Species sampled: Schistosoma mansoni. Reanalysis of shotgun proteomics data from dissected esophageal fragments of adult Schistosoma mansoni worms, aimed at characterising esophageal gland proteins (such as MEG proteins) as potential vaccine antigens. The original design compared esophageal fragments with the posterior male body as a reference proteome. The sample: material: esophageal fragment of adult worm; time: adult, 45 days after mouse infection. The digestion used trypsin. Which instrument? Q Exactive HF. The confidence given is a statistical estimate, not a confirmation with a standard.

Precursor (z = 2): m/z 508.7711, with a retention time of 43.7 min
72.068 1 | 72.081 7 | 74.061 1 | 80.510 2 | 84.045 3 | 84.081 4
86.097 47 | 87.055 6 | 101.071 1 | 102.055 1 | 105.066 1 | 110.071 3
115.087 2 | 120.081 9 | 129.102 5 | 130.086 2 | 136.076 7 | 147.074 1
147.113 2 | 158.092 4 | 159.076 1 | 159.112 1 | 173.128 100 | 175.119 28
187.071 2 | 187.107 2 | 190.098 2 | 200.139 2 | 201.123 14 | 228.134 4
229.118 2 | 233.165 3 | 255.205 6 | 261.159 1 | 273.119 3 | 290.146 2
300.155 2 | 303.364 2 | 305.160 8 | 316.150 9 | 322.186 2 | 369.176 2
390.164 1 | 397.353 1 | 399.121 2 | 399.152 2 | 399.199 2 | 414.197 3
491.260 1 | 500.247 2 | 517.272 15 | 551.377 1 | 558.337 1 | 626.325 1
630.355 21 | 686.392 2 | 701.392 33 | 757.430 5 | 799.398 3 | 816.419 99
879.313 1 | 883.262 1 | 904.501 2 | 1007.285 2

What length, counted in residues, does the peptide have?
The peptide is 9 residues long.

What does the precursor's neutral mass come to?
In daltons, 1015.528, from (m/z − 1.00728) × 2.

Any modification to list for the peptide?
Nope.

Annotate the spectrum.
175.119  y1 +R
290.146  y2 +D
517.272  y4 +NI
630.355  y5 +L
701.392  y6 +A
816.419  y7 +D
201.123  b2 +SI
316.150  b3 +D
158.092  y1-17
273.119  y2-17
500.247  y4-17
799.398  y7-17
369.176  b4-18
173.128  a2
159.076  internal DA-28
187.071  internal DA
200.139  internal LN-28
228.134  internal LN
229.118  internal ID
300.155  internal IDA
414.197  internal DALN
86.097  immonium L/I
87.055  immonium N

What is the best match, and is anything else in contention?
SIDALNIDR, 99%

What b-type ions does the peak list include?
b2 and b3.

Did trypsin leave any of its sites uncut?
Zero.

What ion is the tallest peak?
The peak at m/z 173.128 is the ion a2, which here means the first 2 residues (SI), charge 1+, minus CO.